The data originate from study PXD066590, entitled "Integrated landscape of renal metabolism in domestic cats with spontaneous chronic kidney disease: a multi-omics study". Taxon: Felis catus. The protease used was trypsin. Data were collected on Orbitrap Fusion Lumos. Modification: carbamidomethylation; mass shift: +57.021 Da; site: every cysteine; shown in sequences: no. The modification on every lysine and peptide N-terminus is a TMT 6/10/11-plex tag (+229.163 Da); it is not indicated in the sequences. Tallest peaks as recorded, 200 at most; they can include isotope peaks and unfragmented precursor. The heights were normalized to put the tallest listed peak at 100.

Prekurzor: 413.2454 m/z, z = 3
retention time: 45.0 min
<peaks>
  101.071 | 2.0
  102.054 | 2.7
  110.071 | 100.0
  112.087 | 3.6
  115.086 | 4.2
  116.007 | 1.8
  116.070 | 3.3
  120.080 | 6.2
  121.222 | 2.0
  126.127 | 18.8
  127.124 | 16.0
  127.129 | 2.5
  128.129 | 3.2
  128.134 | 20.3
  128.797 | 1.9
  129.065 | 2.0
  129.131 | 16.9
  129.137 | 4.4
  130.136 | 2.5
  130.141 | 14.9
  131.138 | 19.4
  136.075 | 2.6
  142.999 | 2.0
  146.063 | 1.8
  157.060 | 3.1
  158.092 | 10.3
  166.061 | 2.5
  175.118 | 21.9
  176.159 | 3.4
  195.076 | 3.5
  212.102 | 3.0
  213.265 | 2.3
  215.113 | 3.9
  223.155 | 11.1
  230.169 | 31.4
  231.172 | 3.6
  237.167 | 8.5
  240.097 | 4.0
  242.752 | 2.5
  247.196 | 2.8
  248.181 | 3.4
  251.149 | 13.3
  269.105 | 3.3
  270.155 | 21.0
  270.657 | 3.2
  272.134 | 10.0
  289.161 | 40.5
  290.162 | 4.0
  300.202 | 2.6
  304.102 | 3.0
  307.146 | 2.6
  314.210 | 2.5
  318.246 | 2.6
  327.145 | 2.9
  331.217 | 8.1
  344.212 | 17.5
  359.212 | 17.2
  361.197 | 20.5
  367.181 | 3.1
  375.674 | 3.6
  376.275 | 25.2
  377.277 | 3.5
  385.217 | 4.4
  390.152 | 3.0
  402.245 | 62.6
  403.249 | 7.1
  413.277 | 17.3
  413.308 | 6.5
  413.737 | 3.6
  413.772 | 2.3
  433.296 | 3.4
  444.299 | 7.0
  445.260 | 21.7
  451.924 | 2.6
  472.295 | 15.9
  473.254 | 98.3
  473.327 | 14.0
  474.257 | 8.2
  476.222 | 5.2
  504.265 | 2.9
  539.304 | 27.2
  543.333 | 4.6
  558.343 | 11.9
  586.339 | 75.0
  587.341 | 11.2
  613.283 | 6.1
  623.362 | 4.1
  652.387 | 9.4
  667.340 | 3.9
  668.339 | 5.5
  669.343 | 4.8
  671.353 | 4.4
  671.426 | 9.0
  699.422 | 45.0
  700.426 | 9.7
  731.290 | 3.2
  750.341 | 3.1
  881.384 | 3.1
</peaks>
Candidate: NELLHLGGR
Match confidence: 0.99
Calculated mass: 1236.7142 Da
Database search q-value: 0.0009
Species: Felis catus
Observed mass: 1236.714 Da
Stretches of unproven order: none
Ions assigned: 110.071 is immonium H; 473.254 is b2; 586.339 is b3; 402.245 is y4; 699.422 is b4; 289.161 is y3; 230.169 is cleaved tag; 539.304 is y5; 175.118 is y1; 445.260 is a2; 270.155 is y5(2+); 128.134 is reporter; 131.138 is reporter; 126.127 is reporter; 344.212 is b1; 129.131 is reporter; 127.124 is reporter; 130.141 is reporter; 251.149 is LH internal; 558.343 is a3; 587.341 is b3 13C; 223.155 is LH-CO internal; 158.092 is y1-NH3; 272.134 is y3-NH3; 700.426 is b4 13C; 652.387 is y6; 671.426 is a4; 474.257 is b2 13C; 403.249 is y4 13C; 385.217 is y4-NH3; 129.137 is reporter; 290.162 is y3 13C; 215.113 is y2-NH3; 231.172 is cleaved tag 13C; 112.087 is immonium R-NH3; 128.129 is reporter; 270.657 is y5(2+) 13C; 102.054 is immonium E; 127.129 is reporter; 130.136 is reporter